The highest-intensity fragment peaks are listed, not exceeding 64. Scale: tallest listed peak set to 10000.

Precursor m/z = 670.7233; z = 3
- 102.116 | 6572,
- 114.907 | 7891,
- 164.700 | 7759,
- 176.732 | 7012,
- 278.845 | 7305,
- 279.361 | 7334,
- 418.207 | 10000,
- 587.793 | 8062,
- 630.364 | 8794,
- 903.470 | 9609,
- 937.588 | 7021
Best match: KGLLLSIPDAVSWVLENR - tentative
Peak labels:
- 102.116 | 6572 <?>,
- 114.907 | 7891 <?>,
- 164.700 | 7759 <?>,
- 176.732 | 7012 <?>,
- 278.845 | 7305 <?>,
- 279.361 | 7334 <?>,
- 418.207 | 10000 <y3>,
- 587.793 | 8062 <?>,
- 630.364 | 8794 <y5>,
- 903.470 | 9609 <y7>,
- 937.588 | 7021 <b9>

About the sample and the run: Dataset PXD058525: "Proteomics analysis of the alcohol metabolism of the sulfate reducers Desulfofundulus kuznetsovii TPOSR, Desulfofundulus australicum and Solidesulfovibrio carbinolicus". Sample details: material: cells; genotype: wild type; treatment: electron donor: methanol; dose: 20 mM; medium: sulfate basal medium with cobalt and vitamin B12; time: mid-exponential phase. Digested with trypsin. Precursors were fragmented using HCD; instrument: Orbitrap Exploris 480.